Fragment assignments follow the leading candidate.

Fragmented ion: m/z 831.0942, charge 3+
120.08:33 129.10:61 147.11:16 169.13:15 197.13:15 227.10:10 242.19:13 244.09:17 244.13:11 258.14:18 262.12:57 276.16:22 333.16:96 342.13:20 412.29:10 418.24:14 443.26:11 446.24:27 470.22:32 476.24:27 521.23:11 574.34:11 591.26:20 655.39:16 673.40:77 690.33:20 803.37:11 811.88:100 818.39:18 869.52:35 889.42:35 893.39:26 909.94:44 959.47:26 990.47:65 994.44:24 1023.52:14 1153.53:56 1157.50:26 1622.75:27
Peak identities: 147.11 is y1 +K, 276.16 is y2 +E, 476.24 is y4 +AE, 591.26 is y5 +D, 690.33 is y6 +V, 818.39 is y7 +Q, 889.42 is y8 +A, 990.47 is y9 +T, 1153.53 is y10 +Y, 1622.75 is y14, 811.88 is y14^2+, 909.94 is y16^2+ +PV, 959.47 is y17^2+ +V, 1023.52 is y18^2+ +K, 262.12 is b2 +FN, 333.16 is b3 +A, 446.24 is b4 +L, 574.34 is b5 +K, 673.40 is b6 +V, 869.52 is b8 +PV, 129.10 is y1-H2O, 258.14 is y2-H2O, 803.37 is y14-NH3^2+, 655.39 is b6-H2O, 418.24 is a4, 169.13 is int VP-CO, 197.13 is int VP, 227.10 is int PE, 242.19 is int LK, 244.13 is int DK, 342.13 is int PED, 412.29 is int ALKV, 470.22 is int PEDK, 120.08 is Imm-F
Best match: FNALKVPVPEDKYTAQVDAEEK (99%)
Mods: none
Theoretical neutral mass: 2490.2642 Da
Mass error: -1.4 ppm
Bonds covered: 15 of 21
Protein: ATP synthase peripheral stalk subunit d, mitochondrial (ATP5PD, O75947)
Position in protein: 74-95
Protein's organism: Homo sapiens

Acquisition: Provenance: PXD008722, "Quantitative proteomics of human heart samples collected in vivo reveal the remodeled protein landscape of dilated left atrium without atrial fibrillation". The sample material stems from Homo sapiens. Recorded for this sample: material: right atrium biopsy; clinical group: mitral valve regurgitation; fraction: 2. Proteolysis: trypsin. Run on Q Exactive, fragmented with HCD.